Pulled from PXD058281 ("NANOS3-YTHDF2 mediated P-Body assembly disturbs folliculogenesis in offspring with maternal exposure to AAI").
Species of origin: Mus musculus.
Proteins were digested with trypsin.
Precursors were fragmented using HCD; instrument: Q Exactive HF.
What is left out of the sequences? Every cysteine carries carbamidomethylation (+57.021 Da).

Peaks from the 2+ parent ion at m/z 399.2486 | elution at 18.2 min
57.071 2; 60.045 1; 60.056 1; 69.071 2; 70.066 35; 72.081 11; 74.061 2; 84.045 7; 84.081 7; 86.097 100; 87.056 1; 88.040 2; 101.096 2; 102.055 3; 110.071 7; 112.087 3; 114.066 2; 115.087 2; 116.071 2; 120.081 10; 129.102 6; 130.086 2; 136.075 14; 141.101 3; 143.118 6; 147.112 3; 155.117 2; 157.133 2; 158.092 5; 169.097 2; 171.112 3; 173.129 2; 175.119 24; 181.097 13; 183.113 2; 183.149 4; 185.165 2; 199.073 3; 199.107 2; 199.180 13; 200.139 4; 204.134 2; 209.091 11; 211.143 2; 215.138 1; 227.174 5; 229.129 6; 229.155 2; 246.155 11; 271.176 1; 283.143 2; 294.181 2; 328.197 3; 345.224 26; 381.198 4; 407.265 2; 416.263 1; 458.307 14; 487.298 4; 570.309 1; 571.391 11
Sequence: EPLIVAR
Estimated probability: 0.98
PTMs: none; Formula: C36H64N10O10; Theoretical neutral mass: 796.4807 Da; Mass error: +2.5 ppm; Protein: Probable cysteine--tRNA ligase, mitochondrial (Cars2, Q8BYM8); Taxon: Mus musculus; Observed mass: 796.483 Da; Stretches of unproven order: E1-P2
Fragment annotation: 70.066 [imm P], 72.081 [imm V], 84.045 [imm E-H2O], 86.097 [imm L/I], 102.055 [a1], 112.087 [imm R-NH3], 143.118 [int VA-CO], 158.092 [y1-NH3], 171.112 [int VA], 175.119 [y1], 183.149 [int PL-CO], 199.107 [a2], 199.180 [int LI-CO], 209.091 [b2-H2O], 211.143 [int PL], 227.174 [int LI], 229.129 [y2-NH3], 246.155 [y2], 328.197 [y3-NH3], 345.224 [y3], 458.307 [y4], 571.391 [y5]